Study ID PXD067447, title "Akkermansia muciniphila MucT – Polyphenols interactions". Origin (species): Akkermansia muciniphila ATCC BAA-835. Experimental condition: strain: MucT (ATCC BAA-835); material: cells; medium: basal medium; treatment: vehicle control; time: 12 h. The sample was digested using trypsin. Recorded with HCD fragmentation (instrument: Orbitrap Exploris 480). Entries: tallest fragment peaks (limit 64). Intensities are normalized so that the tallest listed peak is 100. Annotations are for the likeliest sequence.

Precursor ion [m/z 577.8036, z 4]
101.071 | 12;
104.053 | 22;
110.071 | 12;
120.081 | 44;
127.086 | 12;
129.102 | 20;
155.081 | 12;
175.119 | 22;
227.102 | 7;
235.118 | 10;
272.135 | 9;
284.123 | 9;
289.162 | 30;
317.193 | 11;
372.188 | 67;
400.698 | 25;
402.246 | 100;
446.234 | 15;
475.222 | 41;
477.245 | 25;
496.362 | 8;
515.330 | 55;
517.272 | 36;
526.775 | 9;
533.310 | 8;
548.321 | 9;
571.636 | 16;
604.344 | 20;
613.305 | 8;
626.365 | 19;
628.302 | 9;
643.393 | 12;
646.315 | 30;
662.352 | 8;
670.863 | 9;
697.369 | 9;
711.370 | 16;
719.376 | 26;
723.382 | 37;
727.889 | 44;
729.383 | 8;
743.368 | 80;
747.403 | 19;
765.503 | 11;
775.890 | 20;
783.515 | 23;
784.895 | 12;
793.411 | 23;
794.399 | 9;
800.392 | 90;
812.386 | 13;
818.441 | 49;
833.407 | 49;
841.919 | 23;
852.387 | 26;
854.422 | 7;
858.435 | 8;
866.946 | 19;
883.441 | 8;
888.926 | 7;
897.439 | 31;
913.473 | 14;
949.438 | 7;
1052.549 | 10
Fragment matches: imm. Q = 101.071, imm. M = 104.053, imm. F = 120.081, y1 = 175.119, y2-NH3 = 272.135, y2 = 289.162, y3 = 402.246, b4 = 477.245, y4 = 515.330, b10 2+ = 613.305, y5-NH3 = 626.365, y5 = 643.393, y11-NH3 2+ = 662.352, y11 2+ = 670.863, b12 2+ = 711.370, y12-NH3 2+ = 719.376, b6 = 723.382, y12 2+ = 727.889, b13 2+ = 775.890, y13-NH3 2+ = 784.895, y13 2+ = 793.411, b14 2+ = 833.407, b7 = 854.422, y14-NH3 2+ = 858.435, y14 2+ = 866.946, b15-NH3 2+ = 888.926, b15 2+ = 897.439
Peptide candidates:
- KGQYVFMNTRPVEDQLINR 0.99
Mods: none | Theoretical neutral mass: 2307.1794 Da | Mass error: +2.6 ppm | Cleavages seen: 13 of 18